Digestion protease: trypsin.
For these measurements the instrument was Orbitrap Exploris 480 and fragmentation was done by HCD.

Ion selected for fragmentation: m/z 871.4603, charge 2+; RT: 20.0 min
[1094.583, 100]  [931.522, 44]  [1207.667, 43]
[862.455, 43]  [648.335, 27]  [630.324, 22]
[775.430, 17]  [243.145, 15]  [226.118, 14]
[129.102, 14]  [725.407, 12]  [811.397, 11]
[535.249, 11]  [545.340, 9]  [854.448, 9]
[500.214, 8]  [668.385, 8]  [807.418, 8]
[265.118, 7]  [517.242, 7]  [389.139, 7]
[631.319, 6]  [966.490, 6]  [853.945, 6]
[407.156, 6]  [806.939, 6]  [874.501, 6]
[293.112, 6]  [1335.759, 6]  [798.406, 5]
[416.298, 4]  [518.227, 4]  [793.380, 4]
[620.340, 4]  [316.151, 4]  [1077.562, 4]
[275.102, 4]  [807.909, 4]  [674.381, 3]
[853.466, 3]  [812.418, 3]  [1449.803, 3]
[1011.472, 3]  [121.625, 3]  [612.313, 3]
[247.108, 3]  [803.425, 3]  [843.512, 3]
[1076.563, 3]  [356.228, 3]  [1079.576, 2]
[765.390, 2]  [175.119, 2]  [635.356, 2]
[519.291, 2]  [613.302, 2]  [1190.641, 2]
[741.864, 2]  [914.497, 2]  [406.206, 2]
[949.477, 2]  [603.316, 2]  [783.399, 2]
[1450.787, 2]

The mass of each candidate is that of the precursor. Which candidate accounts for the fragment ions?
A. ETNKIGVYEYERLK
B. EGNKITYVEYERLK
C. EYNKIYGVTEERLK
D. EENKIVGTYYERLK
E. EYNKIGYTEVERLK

Option: C; peptide: EYNKIYGVTEERLK. Count the b and y ions that match: 6 for A, 5 for B, 20 for C, 5 for D and 17 for E.

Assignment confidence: 99%
What each peak is:
129.10 y1-H2O
243.15 internal-NK
265.12 a2
275.10 b2-H2O
293.11 b2
356.23 internal-NKI
406.21 internal-YNK
407.16 b3
416.30 y3
517.24 b4-H2O
518.23 b4-NH3
519.29 internal-YNKI
535.25 b4
545.34 y4
620.34 a5
630.32 b5-H2O
648.34 b5
668.39 y11++
674.38 y5
725.41 y12++
741.86 b12++
775.43 y6
783.40 a6
793.38 b6-H2O
798.41 b13++
806.94 y13++
811.40 b6
862.46 precursor-H2O++
874.50 y7
914.50 y8-NH3
931.52 y8
949.48 b8-H2O
1076.56 y9-H2O
1077.56 y9-NH3
1094.58 y9
1190.64 y10-NH3
1207.67 y10
1335.76 y11
1449.80 y12